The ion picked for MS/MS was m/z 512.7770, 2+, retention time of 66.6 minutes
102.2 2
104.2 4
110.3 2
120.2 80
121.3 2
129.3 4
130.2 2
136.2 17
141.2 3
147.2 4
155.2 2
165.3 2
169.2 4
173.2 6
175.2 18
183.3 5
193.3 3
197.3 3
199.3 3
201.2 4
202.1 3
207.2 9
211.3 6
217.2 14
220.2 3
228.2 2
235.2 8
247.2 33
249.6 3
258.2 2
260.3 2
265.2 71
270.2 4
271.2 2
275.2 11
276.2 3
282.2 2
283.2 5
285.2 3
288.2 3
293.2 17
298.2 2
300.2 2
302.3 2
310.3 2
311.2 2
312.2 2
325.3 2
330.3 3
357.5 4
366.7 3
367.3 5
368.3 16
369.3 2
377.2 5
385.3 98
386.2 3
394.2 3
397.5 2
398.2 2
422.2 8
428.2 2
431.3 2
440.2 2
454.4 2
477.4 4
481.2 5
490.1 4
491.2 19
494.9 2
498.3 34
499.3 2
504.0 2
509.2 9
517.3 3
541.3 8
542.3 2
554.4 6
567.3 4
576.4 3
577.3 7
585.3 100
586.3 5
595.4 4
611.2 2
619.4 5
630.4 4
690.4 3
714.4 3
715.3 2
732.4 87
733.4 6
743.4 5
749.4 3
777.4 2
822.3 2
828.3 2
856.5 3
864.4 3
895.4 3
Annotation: 120.2: Imm-F | 136.2: Imm-Y | 175.2: y1 | 265.2: a2 | 270.2: y2-H2O | 275.2: b2-H2O | 288.2: y2 | 293.2: b2 | 368.3: y3-NH3 | 369.3: y3-NH3 iso1 | 385.3: y3 | 386.2: y3 iso1 | 422.2: b3-H2O | 498.3: y4 | 509.2: b4-H2O | 567.3: y5-H2O | 585.3: y5 | 586.3: y5 iso1 | 732.4: y6 | 733.4: y6 iso1 | 895.4: y7
First choice: EYFSLPLR, probability 99%
Molecular formula: C49H73N11O13
Theoretical neutral mass: 1023.5389 Da
Error: +0.5 ppm
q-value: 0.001
Neutral mass: 1023.539 Da
Order taken from the database: none

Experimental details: Sample origin: Salmonella phage SPN3US. Recorded for this sample: material: cells; medium: M9CA medium with glucose. enzyme=trypsin. Instrument = Orbitrap Fusion Lumos. The fragment scans are low resolution (about ±0.5 m/z).